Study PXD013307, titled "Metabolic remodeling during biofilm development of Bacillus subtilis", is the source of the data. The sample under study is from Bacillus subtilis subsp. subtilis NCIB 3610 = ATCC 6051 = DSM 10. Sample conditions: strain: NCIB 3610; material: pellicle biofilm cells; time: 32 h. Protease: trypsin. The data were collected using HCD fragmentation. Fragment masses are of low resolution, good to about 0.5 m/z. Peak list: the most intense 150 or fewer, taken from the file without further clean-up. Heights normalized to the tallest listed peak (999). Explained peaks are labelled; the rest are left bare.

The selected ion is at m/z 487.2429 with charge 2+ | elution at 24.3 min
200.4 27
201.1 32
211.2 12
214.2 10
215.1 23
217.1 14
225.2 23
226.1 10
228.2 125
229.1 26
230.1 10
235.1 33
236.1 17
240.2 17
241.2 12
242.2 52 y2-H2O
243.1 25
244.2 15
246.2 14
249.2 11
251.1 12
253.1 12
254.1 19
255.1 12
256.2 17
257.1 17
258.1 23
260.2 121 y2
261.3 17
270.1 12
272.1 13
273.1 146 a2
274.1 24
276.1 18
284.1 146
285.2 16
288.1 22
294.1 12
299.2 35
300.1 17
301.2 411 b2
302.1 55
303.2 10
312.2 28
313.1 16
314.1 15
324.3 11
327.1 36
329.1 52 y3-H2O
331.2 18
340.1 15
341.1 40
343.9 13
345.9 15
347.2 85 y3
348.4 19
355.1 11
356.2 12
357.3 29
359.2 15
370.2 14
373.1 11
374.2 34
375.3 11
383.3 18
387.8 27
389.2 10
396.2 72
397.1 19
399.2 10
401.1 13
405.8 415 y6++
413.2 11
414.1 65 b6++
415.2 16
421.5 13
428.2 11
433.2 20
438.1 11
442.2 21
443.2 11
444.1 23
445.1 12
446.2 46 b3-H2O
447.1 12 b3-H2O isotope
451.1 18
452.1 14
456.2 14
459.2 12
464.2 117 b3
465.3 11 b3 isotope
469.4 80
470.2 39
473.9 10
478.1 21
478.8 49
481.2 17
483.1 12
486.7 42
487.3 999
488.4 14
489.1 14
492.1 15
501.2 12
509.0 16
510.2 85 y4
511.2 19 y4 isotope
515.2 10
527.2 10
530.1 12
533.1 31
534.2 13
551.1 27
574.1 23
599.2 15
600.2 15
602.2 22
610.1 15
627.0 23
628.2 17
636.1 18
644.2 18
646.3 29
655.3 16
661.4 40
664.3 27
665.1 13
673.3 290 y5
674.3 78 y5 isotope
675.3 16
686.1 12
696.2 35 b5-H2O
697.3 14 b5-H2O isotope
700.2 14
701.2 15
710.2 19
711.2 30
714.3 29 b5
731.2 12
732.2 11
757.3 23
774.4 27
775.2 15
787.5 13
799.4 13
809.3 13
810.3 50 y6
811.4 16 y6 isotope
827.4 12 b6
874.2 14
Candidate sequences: {"YHYYSLK": "99%"}
PTMs: none; Formula: C48H64N10O12; Mass error: +0.7 ppm; Bonds covered: 6 of 6; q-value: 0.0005; Protein's organism: Bacillus subtilis; Specificity: one end was not made by the enzyme